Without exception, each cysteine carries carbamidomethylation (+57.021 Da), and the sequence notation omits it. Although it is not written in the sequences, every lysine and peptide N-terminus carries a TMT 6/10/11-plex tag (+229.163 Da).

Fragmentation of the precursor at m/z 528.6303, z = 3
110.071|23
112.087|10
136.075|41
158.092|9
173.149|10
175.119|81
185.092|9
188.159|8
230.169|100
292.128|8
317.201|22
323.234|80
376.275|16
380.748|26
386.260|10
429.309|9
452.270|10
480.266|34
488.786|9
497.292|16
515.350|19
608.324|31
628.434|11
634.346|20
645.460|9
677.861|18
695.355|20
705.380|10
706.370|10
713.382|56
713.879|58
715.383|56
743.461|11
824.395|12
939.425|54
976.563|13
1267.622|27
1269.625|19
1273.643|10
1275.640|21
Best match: SYQSEDLKR (firm, 99%)
Molecular formula: C63[13C]8H116N16[15N]2O22
Bonds covered: 7 of 8
From protein: Angiotensin-converting enzyme (Ance, Q10714)
Taxon: Drosophila melanogaster
Measured neutral mass: 1582.869 Da
Order not shown by the fragments: L7-K8
Assigned peaks: y1 = 175.119 | y3 = 645.460 | y3^2 = 323.234 | y4^2 = 380.748 | y6 = 976.563 | y6^2 = 488.786 | y8^2 = 634.346 | b1 = 317.201 | b2 = 480.266 | b3 = 608.324 | b4 = 695.355 | b5 = 824.395 | b6 = 939.425 | b8^2 = 705.380 | y1-NH3 = 158.092 | y2-NH3 = 515.350 | y3-NH3 = 628.434 | y4-NH3 = 743.461 | a2 = 452.270 | internal-YQ = 292.128 | immonium R-NH3 = 112.087 | immonium Y = 136.075 | tag ion = 230.169

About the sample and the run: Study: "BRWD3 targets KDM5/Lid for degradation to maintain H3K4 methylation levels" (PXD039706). This one is from Drosophila melanogaster. Sample details: material: embryos; time: 18-24 h after egg laying; extract: anti-HA immunoprecipitation; mixed conditions: BRWD3-HA IP and Oregon-R control IP, 3 replicates each. enzyme=trypsin. The mass spectrometer used was Orbitrap Fusion, with HCD as the fragmentation method.